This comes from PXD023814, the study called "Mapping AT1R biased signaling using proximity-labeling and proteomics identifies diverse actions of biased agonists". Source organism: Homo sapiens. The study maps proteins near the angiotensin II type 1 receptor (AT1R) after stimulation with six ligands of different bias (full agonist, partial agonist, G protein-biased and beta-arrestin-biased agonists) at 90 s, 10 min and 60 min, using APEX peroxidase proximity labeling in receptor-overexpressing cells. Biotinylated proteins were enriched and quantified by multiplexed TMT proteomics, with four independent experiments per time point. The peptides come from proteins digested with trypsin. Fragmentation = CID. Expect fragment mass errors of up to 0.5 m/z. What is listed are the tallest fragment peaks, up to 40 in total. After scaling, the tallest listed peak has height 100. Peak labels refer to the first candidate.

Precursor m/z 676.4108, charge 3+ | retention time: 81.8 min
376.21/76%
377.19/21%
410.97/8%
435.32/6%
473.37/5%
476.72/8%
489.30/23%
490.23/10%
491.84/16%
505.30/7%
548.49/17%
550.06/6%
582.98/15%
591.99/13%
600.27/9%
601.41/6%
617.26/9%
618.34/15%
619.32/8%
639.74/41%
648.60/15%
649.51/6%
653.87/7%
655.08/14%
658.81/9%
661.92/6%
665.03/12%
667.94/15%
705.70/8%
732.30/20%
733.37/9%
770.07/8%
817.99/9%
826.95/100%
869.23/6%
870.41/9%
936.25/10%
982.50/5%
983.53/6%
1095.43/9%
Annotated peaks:
y1+: 376.21
y2+: 489.30
y3+: 617.26
y4+: 732.30
b3+: 600.27
b7+: 982.50
b7++: 491.84
b8+: 1095.43
b8++: 548.49
b9++: 591.99
b10++: 648.60
b12++: 770.07
b13++: 826.95
b9-H2O++: 582.98
b10-H2O++: 639.74
y1+ isotope: 377.19
y2+ isotope: 490.23
y4+ isotope: 733.37
Proposed peptide: [TMT6plex]-EIQPTAILSLDQIK[TMT6plex] (confidence 99%)
PTMs: a TMT 6/10/11-plex tag on the N-terminus and a TMT 6/10/11-plex tag on K14 | Chemical formula: C86[13C]8H161N19[15N]2O27 | Calculated mass: 2026.2080 Da | Intensity explained: 69% | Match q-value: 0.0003 | Species: Homo sapiens | Order not fixed by the main ion series: E1-Q3, P4-I7